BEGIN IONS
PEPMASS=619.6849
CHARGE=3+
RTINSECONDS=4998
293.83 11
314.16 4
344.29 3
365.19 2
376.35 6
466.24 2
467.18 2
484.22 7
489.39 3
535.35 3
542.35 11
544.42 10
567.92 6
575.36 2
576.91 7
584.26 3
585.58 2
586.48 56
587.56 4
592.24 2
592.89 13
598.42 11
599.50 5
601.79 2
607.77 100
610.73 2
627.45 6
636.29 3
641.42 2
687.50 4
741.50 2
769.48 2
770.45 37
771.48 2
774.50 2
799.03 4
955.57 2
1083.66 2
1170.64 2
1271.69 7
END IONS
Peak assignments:
- y3++, 293.83
- b1, 344.29
- y1, 376.35
- y2, 489.39
- y8-H2O++, 535.35
- b8++, 542.35
- y8++, 544.42
- b9-H2O++, 576.91
- y3, 586.48
- y3 iso1, 587.56
- b10-H2O++, 627.45
- b10++, 636.29
- b4, 641.42
- y4, 687.50
- b5, 770.45
- b5 iso1, 771.48
- y5, 774.50
- b8, 1083.66
- b9, 1170.64
- b10, 1271.69
Plausible peptides:
1. (tmt)-NSPLEPDTSTPLK(tmt) - 99%
Mods: a TMT 6/10/11-plex tag on the N-terminus and a TMT 6/10/11-plex tag on K13 | Error: +1.7 ppm | Bond coverage: 8 of 12 | Protein: Histone acetyltransferase KAT6A (KAT6A, Q92794) | Protein positions: 1135-1147 | Organism: Homo sapiens | Observed mass: 1856.033 Da

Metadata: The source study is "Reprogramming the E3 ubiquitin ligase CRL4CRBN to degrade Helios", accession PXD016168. The analysed material came from Homo sapiens. The sample: run type: fraction series; strain: Jurkat; material: cells; health: T-cell acute lymphoblastic leukemia cell line; time: 4 hours; tmt channels: vehicle (DMSO) x3, ALV1 1 µM, ALV2 1 µM; fraction: 23. Proteins were digested with trypsin. Recorded with CID fragmentation (instrument: Orbitrap Fusion Lumos). Fragment masses are of low resolution, good to about 0.5 m/z.